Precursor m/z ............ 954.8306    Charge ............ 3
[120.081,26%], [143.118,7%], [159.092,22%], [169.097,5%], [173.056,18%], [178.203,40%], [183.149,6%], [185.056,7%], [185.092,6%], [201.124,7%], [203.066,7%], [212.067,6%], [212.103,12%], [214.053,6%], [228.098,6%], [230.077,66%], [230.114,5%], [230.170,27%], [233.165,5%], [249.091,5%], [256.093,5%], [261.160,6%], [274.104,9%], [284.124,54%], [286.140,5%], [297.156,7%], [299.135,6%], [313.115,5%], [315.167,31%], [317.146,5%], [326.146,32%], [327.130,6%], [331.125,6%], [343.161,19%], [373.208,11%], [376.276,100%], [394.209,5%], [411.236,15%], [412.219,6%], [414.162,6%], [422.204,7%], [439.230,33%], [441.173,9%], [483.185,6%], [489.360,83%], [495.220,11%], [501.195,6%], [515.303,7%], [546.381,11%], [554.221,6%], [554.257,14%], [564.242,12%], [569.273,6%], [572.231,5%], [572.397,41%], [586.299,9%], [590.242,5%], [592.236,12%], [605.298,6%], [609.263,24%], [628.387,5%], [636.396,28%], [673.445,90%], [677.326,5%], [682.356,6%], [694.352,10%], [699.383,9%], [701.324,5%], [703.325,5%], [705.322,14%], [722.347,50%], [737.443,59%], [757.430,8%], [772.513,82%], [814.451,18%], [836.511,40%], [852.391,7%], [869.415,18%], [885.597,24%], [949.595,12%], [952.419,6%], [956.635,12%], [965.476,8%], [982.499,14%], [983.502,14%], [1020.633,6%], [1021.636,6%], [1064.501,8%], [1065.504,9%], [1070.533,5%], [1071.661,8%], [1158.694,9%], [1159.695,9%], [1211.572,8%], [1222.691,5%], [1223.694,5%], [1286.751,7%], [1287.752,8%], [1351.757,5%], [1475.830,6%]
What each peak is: 120.081 imm. F; 173.056 b2; 212.067 b3-H2O; 212.103 int. TGA-H2O; 230.077 b3; 230.114 int. TGA; 230.170 cleaved tag; 256.093 int. ASD-H2O; 274.104 int. ASD; 284.124 int. PAD; 315.167 a4; 317.146 int. STGA; 326.146 int. PNN; 327.130 int. DPN; 331.125 int. GASD; 343.161 b4; 376.276 y1; 422.204 b5-H2O; 439.230 int. PNNI; 441.173 int. DPNN; 489.360 y2; 495.220 int. PADPN; 572.397 y3-CH4SO; 586.299 int. PNNIF; 609.263 int. PADPNN; 636.396 y3; 673.445 y4-CH4SO; 699.383 int. PNNIFL; 705.322 b8-H2O; 737.443 y4; 772.513 y5-CH4SO; 836.511 y5; 885.597 y6-CH4SO; 949.595 y6; 956.635 y7-CH4SO; 1020.633 y7; 1021.636 y7 isotope; 1064.501 b11; 1065.504 b11 isotope; 1071.661 y8-CH4SO; 1158.694 y9-CH4SO; 1159.695 y9-CH4SO isotope; 1211.572 b12; 1222.691 y9; 1223.694 y9 isotope; 1286.751 y11-CH4SO; 1287.752 y11-CH4SO isotope
Assignment: DGGIPADPNNIFLSTGASDAIVTM(+15.99)LK(+229.16) [99%]
PTMs: oxidation on M24 and a TMT 6/10/11-plex tag on K26; Molecular formula: C122[13C]4H205N30[15N]O42S; Theoretical neutral mass: 2861.4684 Da; Bonds covered: 13 of 25; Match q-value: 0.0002; Protein: Alanine aminotransferase 1 (Gpt, Q8QZR5); Organism: Mus musculus; Precursor neutral mass: 2861.470 Da; Residues the ladder does not order: D1-G2, P5-I11, L13-A17, S18-D19

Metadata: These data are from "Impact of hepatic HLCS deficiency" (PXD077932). Derived from Mus musculus. Recorded for this sample: run type: fraction series; material: liver; genotype: Hlcs floxed; time: 24 h fasted; tmt mix: eGFP-injected control and iCre-injected Hlcs liver knockout; fraction: 2. Protease for the digest: trypsin. Instrument: Orbitrap Fusion Lumos; fragmentation: HCD.